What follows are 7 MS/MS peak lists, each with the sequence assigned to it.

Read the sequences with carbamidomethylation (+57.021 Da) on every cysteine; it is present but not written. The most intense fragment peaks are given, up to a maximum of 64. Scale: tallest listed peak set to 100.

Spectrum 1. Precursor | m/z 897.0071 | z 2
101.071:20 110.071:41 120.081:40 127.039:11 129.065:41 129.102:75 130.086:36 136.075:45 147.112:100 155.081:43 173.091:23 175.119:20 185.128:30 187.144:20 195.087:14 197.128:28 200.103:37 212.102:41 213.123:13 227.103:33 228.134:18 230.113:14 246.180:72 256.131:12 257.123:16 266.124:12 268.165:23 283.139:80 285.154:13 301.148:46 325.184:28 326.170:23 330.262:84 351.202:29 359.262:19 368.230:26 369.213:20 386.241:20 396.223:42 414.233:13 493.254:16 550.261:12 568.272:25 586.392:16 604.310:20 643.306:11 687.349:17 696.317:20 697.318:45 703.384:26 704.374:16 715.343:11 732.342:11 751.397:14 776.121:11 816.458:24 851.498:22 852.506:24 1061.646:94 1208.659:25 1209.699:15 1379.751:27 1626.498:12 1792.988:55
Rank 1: AGATLGNFPIHQQVIVK
Certainty: near certain, 99%
Other candidates: n/a
Fragment assignments:
101.071 20 a2
110.071 41 immonium H
120.081 40 immonium F
127.039 11 unknown
129.065 41 b2
129.102 75 y1-H2O
130.086 36 y1-NH3
136.075 45 unknown
147.112 100 y1
155.081 43 AT-H2O internal
173.091 23 AT internal
175.119 20 unknown
185.128 30 unknown
187.144 20 unknown
195.087 14 unknown
197.128 28 unknown
200.103 37 b3
212.102 41 GAT-H2O internal
213.123 13 unknown
227.103 33 unknown
228.134 18 QV internal
230.113 14 GAT internal
246.180 72 y2
256.131 12 unknown
257.123 16 QQ internal
266.124 12 HQ internal
268.165 23 unknown
283.139 80 b4-H2O
285.154 13 LGN internal
301.148 46 b4
325.184 28 unknown
326.170 23 unknown
330.262 84 unknown
351.202 29 unknown
359.262 19 y3
368.230 26 unknown
369.213 20 unknown
386.241 20 a5
396.223 42 b5-H2O
414.233 13 b5
493.254 16 HQQV internal
550.261 12 unknown
568.272 25 b7-NH3
586.392 16 y5
604.310 20 b12(2+)
643.306 11 unknown
687.349 17 unknown
696.317 20 unknown
697.318 45 unknown
703.384 26 PIHQQV internal
704.374 16 unknown
715.343 11 b8-NH3
732.342 11 unknown
751.397 14 unknown
776.121 11 unknown
816.458 24 unknown
851.498 22 y7
852.506 24 y7 isotope
1061.646 94 y9
1208.659 25 unknown
1209.699 15 unknown
1379.751 27 unknown
1626.498 12 unknown
1792.988 55 unknown

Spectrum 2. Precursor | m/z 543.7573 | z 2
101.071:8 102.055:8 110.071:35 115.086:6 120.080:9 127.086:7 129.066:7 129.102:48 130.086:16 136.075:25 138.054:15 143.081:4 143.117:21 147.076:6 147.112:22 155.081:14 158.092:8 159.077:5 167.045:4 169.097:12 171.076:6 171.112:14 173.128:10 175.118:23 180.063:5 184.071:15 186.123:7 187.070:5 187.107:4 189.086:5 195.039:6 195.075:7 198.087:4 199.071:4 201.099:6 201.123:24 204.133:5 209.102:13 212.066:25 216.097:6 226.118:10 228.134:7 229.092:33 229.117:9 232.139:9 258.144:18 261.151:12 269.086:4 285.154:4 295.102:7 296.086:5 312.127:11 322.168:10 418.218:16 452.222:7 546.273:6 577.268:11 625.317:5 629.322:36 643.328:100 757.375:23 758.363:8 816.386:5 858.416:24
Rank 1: NNTNPQGWR
Certainty: near certain, 99%
Other candidates: n/a
Fragment assignments:
101.071 8 immonium Q
102.055 8 unknown
110.071 35 unknown
115.086 6 unknown
120.080 9 unknown
127.086 7 unknown
129.066 7 unknown
129.102 48 unknown
130.086 16 unknown
136.075 25 unknown
138.054 15 unknown
143.081 4 unknown
143.117 21 unknown
147.076 6 unknown
147.112 22 unknown
155.081 14 unknown
158.092 8 y1-NH3
159.077 5 unknown
167.045 4 unknown
169.097 12 unknown
171.076 6 unknown
171.112 14 unknown
173.128 10 unknown
175.118 23 y1
180.063 5 unknown
184.071 15 unknown
186.123 7 unknown
187.070 5 unknown
187.107 4 unknown
189.086 5 unknown
195.039 6 unknown
195.075 7 unknown
198.087 4 unknown
199.071 4 unknown
201.099 6 a2
201.123 24 unknown
204.133 5 unknown
209.102 13 unknown
212.066 25 b2-NH3
216.097 6 unknown
226.118 10 unknown
228.134 7 unknown
229.092 33 b2
229.117 9 unknown
232.139 9 unknown
258.144 18 unknown
261.151 12 unknown
269.086 4 unknown
285.154 4 unknown
295.102 7 unknown
296.086 5 unknown
312.127 11 b3-H2O
322.168 10 y5(2+)
418.218 16 y3
452.222 7 unknown
546.273 6 y4
577.268 11 unknown
625.317 5 unknown
629.322 36 unknown
643.328 100 y5
757.375 23 y6
758.363 8 unknown
816.386 5 unknown
858.416 24 y7

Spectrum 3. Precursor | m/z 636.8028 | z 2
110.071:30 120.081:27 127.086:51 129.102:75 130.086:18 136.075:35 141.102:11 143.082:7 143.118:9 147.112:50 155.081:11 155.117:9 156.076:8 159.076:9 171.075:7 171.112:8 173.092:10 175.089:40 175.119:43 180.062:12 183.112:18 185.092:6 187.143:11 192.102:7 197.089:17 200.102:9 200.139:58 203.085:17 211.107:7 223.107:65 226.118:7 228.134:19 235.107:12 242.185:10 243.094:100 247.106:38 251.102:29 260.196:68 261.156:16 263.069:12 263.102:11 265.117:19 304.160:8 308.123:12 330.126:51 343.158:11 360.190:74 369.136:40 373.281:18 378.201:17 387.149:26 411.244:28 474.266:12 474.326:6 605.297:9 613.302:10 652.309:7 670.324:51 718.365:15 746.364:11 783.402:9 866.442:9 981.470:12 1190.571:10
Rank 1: NLDM[+15.9949]LGSDHVR
Certainty: near certain, 99%
Other candidates: n/a
Fragment assignments:
110.071 30 immonium H
120.081 27 unknown
127.086 51 unknown
129.102 75 unknown
130.086 18 unknown
136.075 35 unknown
141.102 11 unknown
143.082 7 unknown
143.118 9 unknown
147.112 50 unknown
155.081 11 unknown
155.117 9 unknown
156.076 8 unknown
159.076 9 unknown
171.075 7 unknown
171.112 8 unknown
173.092 10 unknown
175.089 40 unknown
175.119 43 y1
180.062 12 unknown
183.112 18 unknown
185.092 6 unknown
187.143 11 unknown
192.102 7 unknown
197.089 17 unknown
200.102 9 unknown
200.139 58 a2
203.085 17 unknown
211.107 7 b2-NH3
223.107 65 unknown
226.118 7 unknown
228.134 19 b2
235.107 12 unknown
242.185 10 unknown
243.094 100 unknown
247.106 38 unknown
251.102 29 unknown
260.196 68 unknown
261.156 16 unknown
263.069 12 unknown
263.102 11 unknown
265.117 19 unknown
304.160 8 unknown
308.123 12 unknown
330.126 51 unknown
343.158 11 b3
360.190 74 unknown
369.136 40 unknown
373.281 18 unknown
378.201 17 unknown
387.149 26 unknown
411.244 28 y3
474.266 12 unknown
474.326 6 unknown
605.297 9 unknown
613.302 10 y5
652.309 7 y6-H2O
670.324 51 y6
718.365 15 unknown
746.364 11 unknown
783.402 9 y7
866.442 9 y8-CH4SO
981.470 12 y9-CH4SO
1190.571 10 unknown

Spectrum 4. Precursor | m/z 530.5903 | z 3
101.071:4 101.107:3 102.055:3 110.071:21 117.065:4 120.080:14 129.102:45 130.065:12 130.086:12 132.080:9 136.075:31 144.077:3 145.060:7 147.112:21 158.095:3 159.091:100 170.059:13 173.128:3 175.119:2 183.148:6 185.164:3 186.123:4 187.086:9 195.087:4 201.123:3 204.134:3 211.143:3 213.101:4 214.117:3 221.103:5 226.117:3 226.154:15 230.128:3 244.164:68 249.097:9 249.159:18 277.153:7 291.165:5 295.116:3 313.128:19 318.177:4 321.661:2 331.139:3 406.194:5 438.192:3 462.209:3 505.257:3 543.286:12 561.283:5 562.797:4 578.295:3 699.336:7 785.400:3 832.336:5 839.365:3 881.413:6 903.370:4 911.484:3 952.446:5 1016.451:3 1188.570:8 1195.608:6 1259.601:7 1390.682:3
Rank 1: GSWAGGM[+15.9949]GHTQFIPK
Certainty: very likely, 90%
Other candidates: n/a
Fragment assignments:
101.071 4 immonium Q
101.107 3 immonium K
102.055 3 unknown
110.071 21 immonium H
117.065 4 a2
120.080 14 immonium F
129.102 45 y1-H2O
130.065 12 unknown
130.086 12 y1-NH3
132.080 9 unknown
136.075 31 unknown
144.077 3 unknown
145.060 7 b2
147.112 21 y1
158.095 3 unknown
159.091 100 immonium W
170.059 13 unknown
173.128 3 unknown
175.119 2 unknown
183.148 6 IP-CO internal
185.164 3 unknown
186.123 4 unknown
187.086 9 unknown
195.087 4 GH internal
201.123 3 unknown
204.134 3 unknown
211.143 3 IP internal
213.101 4 unknown
214.117 3 unknown
221.103 5 unknown
226.117 3 unknown
226.154 15 y2-H2O
230.128 3 unknown
244.164 68 y2
249.097 9 unknown
249.159 18 unknown
277.153 7 unknown
291.165 5 unknown
295.116 3 unknown
313.128 19 b3-H2O
318.177 4 unknown
321.661 2 unknown
331.139 3 b3
406.194 5 unknown
438.192 3 unknown
462.209 3 unknown
505.257 3 unknown
543.286 12 unknown
561.283 5 unknown
562.797 4 unknown
578.295 3 unknown
699.336 7 unknown
785.400 3 unknown
832.336 5 unknown
839.365 3 unknown
881.413 6 unknown
903.370 4 unknown
911.484 3 unknown
952.446 5 unknown
1016.451 3 unknown
1188.570 8 y11
1195.608 6 y12-CH4SO
1259.601 7 unknown
1390.682 3 unknown

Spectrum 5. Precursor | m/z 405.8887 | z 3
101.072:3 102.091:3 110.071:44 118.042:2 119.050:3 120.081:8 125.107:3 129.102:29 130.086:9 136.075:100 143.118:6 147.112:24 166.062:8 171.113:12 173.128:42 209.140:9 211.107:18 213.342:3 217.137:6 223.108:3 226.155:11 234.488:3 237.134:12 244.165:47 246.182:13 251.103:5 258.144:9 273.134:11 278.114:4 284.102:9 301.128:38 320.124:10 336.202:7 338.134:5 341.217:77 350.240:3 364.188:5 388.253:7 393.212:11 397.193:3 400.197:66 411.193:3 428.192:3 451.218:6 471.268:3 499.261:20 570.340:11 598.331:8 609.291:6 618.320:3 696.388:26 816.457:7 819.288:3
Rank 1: VYHVVYNPPK
Certainty: near certain, 99%
Other candidates: n/a
Fragment assignments:
101.072 3 unknown
102.091 3 unknown
110.071 44 immonium H
118.042 2 unknown
119.050 3 unknown
120.081 8 unknown
125.107 3 unknown
129.102 29 y1-H2O
130.086 9 y1-NH3
136.075 100 immonium Y
143.118 6 unknown
147.112 24 y1
166.062 8 unknown
171.113 12 y3(2+)
173.128 42 unknown
209.140 9 HV-CO internal
211.107 18 unknown
213.342 3 unknown
217.137 6 unknown
223.108 3 unknown
226.155 11 y2-H2O
234.488 3 unknown
237.134 12 HV internal
244.165 47 y2
246.182 13 unknown
251.103 5 unknown
258.144 9 unknown
273.134 11 YH-CO internal
278.114 4 YN internal
284.102 9 unknown
301.128 38 YH internal
320.124 10 unknown
336.202 7 HVV internal
338.134 5 unknown
341.217 77 y3
350.240 3 unknown
364.188 5 unknown
388.253 7 unknown
393.212 11 unknown
397.193 3 unknown
400.197 66 b3
411.193 3 unknown
428.192 3 unknown
451.218 6 unknown
471.268 3 a4
499.261 20 b4
570.340 11 a5
598.331 8 b5
609.291 6 unknown
618.320 3 y5
696.388 26 unknown
816.457 7 y7
819.288 3 unknown

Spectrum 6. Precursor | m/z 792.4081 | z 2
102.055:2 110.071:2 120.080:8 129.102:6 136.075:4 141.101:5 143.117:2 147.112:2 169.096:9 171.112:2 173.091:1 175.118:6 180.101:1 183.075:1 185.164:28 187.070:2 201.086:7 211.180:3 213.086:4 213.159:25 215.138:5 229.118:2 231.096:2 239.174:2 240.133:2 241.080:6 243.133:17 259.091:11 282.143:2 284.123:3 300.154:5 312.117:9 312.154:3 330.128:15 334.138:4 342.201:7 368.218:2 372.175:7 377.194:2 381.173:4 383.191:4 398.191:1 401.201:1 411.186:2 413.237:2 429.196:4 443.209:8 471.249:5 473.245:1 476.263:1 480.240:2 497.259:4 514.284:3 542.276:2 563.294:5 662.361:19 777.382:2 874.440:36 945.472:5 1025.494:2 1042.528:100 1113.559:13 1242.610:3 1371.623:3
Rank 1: VLEEAPAPDVSVAMR
Certainty: near certain, 99%
Other candidates: n/a
Fragment assignments:
102.055 2 immonium E
110.071 2 unknown
120.080 8 unknown
129.102 6 unknown
136.075 4 unknown
141.101 5 AP-CO internal
143.117 2 VA-CO internal
147.112 2 unknown
169.096 9 AP internal
171.112 2 VA internal
173.091 1 EA-CO internal
175.118 6 y1
180.101 1 unknown
183.075 1 EA-H2O internal
185.164 28 a2
187.070 2 unknown
201.086 7 EA internal
211.180 3 unknown
213.086 4 PD internal
213.159 25 b2
215.138 5 LE-CO internal
229.118 2 unknown
231.096 2 EE-CO internal
239.174 2 unknown
240.133 2 APA internal
241.080 6 EE-H2O internal
243.133 17 LE internal
259.091 11 EE internal
282.143 2 unknown
284.123 3 APD internal
300.154 5 unknown
312.117 9 EEA-H2O internal
312.154 3 PDV internal
330.128 15 EEA internal
334.138 4 unknown
342.201 7 b3
368.218 2 unknown
372.175 7 LEE internal
377.194 2 y3
381.173 4 PAPD internal
383.191 4 APDV internal
398.191 1 unknown
401.201 1 DVSV internal
411.186 2 unknown
413.237 2 unknown
429.196 4 unknown
443.209 8 LEEA internal
471.249 5 unknown
473.245 1 y9(2+)
476.263 1 y4
480.240 2 PAPDV internal
497.259 4 unknown
514.284 3 a5
542.276 2 b5
563.294 5 y5
662.361 19 y6
777.382 2 y7
874.440 36 y8
945.472 5 y9
1025.494 2 y10-NH3
1042.528 100 y10
1113.559 13 y11
1242.610 3 y12
1371.623 3 unknown

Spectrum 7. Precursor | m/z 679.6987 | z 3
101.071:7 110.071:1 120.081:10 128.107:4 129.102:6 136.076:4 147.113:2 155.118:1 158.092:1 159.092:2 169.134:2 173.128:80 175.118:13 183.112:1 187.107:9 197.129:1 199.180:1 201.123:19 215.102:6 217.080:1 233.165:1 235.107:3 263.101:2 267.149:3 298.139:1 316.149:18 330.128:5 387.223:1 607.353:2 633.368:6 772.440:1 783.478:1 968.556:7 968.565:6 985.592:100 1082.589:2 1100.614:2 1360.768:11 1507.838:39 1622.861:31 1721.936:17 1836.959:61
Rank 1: TVDVDFFIDPVRPVYVR
Certainty: near certain, 99%
Other candidates: n/a
Fragment assignments:
101.071 7 unknown
110.071 1 unknown
120.081 10 immonium F
128.107 4 unknown
129.102 6 unknown
136.076 4 immonium Y
147.113 2 unknown
155.118 1 unknown
158.092 1 y1-NH3
159.092 2 unknown
169.134 2 PV-CO internal
173.128 80 a2
175.118 13 y1
183.112 1 b2-H2O
187.107 9 VD-CO internal
197.129 1 PV internal
199.180 1 unknown
201.123 19 b2
215.102 6 VD internal
217.080 1 unknown
233.165 1 unknown
235.107 3 DF-CO internal
263.101 2 DF internal
267.149 3 unknown
298.139 1 b3-H2O
316.149 18 b3
330.128 5 DVD internal
387.223 1 unknown
607.353 2 y10(2+)
633.368 6 y5
772.440 1 y6-NH3
783.478 1 unknown
968.556 7 unknown
968.565 6 y8-NH3
985.592 100 y8
1082.589 2 unknown
1100.614 2 y9
1360.768 11 y11
1507.838 39 y12
1622.861 31 y13
1721.936 17 y14
1836.959 61 y15

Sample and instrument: For digestion, trypsin was used. The instrument in this experiment was Q Exactive. Fragment m/z values are singly charged equivalents where a charge could be assigned, and as recorded otherwise.